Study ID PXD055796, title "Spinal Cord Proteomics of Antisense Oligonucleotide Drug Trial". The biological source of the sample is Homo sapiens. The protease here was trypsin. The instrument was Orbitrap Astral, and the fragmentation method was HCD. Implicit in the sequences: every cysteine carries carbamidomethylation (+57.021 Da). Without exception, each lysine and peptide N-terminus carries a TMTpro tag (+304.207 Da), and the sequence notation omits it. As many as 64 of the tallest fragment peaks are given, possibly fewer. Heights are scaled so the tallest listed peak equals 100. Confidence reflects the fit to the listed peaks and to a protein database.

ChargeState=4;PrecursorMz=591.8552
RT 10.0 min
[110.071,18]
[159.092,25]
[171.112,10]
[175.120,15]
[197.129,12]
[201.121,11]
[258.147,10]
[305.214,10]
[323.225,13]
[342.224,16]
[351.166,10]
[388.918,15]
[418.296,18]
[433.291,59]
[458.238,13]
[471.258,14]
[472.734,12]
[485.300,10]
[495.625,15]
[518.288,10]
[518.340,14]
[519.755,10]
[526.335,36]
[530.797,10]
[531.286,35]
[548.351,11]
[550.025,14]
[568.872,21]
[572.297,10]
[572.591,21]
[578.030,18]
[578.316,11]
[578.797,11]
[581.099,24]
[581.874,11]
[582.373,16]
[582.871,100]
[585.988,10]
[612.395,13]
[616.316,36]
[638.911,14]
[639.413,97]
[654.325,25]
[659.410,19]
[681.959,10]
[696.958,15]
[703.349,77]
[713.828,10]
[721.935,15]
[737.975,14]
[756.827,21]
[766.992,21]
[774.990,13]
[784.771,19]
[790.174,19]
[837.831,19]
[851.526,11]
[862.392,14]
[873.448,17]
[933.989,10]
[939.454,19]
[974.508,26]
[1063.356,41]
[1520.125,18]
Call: QKWLLLTGISAQQNR
Probability: 99%
Mods: only the fixed ones
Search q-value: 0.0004
Species: Homo sapiens
Residues whose order the peaks leave open: Q1-K2, A11-N14
Fragment ions:
- 159.092: imm W
- 175.120: y1
- 258.147: int. GIS
- 305.214: cleaved tag
- 433.291: b2^2
- 526.335: b3^2
- 582.871: b4^2
- 616.316: y5
- 639.413: b5^2
- 703.349: y6
- 737.975: b7-17^2
- 774.990: b8^2
- 873.448: y8
- 974.508: y9